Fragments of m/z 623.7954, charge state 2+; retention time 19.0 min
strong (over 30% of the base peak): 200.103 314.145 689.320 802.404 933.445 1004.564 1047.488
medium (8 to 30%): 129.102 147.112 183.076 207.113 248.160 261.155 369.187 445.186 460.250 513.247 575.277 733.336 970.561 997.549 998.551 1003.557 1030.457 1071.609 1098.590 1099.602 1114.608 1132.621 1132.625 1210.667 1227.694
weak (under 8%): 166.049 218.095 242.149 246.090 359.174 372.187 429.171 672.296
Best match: AQNMINDAQNK [very high, 99%]
Modifications: none | Calculated mass: 1245.5772 Da | Backbone bonds with an ion: 8 of 10 | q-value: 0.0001 | Residues the ladder does not order: A1-Q2, A8-Q9
Peak assignments: y1 +K (147.112) | y2 +N (261.155) | y4 +AQ (460.250) | y5 +D (575.277) | y6 +N (689.320) | y7 +I (802.404) | y8 +M (933.445) | y9 +N (1047.488) | b2 +AQ (200.103) | b3 +N (314.145) | b4 +M (445.186) | y1-H2O (129.102) | y3-NH3 (372.187) | y6-NH3 (672.296) | y9-NH3 (1030.457) | b2-NH3 (183.076) | int(NM-CO) (218.095) | int(NM) (246.090) | int(NMI) (359.174) | int(NDAQ) (429.171)

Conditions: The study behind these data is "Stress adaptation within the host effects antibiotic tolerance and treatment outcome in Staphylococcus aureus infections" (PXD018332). The sample was obtained from Staphylococcus aureus. Experimental condition: extract: insoluble protein fraction, trypsin digest. The peptides result from digestion with trypsin. Tandem mass spectra were obtained on Q Exactive.